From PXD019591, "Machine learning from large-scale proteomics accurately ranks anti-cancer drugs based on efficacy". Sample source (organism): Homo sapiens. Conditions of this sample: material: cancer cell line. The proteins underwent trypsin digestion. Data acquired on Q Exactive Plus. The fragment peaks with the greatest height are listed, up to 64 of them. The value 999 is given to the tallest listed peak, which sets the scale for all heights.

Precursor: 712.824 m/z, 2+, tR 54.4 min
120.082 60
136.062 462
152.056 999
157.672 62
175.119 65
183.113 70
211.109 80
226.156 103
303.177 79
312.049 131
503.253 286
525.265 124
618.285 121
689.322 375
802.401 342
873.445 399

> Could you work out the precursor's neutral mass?
Result 1423.633 Da; calc: (m/z − 1.00728) × 2.

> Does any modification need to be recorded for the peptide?
Yes: phosphorylation on S2.

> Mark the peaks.
* 873.445 = y8
* 689.322 = y6
* 802.401 = y7
* 503.253 = y4
* 525.265 = b6-H3PO4
* 618.285 = y5
* 303.177 = y2
* 175.119 = y1

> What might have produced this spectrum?
1) AS[+79.9663]LEAAIADAEQR (99%)

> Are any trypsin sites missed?
Missed cleavages: none.

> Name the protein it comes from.
Keratin, type II cytoskeletal 8 (KRT8, P05787), residues 329 to 341.